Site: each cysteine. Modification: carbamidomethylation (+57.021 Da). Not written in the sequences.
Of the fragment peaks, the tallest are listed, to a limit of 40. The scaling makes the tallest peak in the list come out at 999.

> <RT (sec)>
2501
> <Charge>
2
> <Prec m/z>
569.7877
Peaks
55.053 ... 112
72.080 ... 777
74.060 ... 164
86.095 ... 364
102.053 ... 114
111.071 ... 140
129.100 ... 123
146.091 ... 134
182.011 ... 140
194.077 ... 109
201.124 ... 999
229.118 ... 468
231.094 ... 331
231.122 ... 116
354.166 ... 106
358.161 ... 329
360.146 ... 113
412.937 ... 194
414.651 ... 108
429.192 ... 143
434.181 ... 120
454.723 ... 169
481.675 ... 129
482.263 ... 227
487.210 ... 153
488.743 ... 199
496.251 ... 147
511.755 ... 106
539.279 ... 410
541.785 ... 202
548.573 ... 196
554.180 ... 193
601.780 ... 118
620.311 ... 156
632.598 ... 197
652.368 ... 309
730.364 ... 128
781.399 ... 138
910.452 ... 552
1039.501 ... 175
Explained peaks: {"imm(V)": 72.080, "imm(T)": 74.060, "imm(L/I)": 86.095, "a(2)": 201.124, "b(2)": 229.118, "b(3)": 358.161, "y(4)": 482.263, "b(4)": 487.210, "y(5)": 539.279, "y(6)": 652.368, "y(7)": 781.399, "y(8)": 910.452, "y(9)": 1039.501}
Interpretation: VEEELGFTSK (secure)
Modifications: none; Molecular formula: C50H79N11O19; Theoretical neutral mass: 1137.5554 Da; Error: +4.8 ppm; Intensity explained: 56%; Species: Haloferax mediterranei; Order not fixed by the main ion series: F7-K10

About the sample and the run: Species: Haloferax mediterranei ATCC 33500. Experimental condition: strain: R-4 (ATCC 33500); material: membrane fraction (detergent micelles); genotype: wild type; treatment: anaerobic with 50 mM nitrate (denitrifying); time: 6 days anaerobic incubation; medium: 20% salt water with 0.5% yeast extract; extract: Triton X-100 solubilised membrane proteins; method: reversed-phase peptide LC, positive ESI QTOF, Auto MS/MS. Protein digestion was performed with trypsin. Fragmentation mode: CID.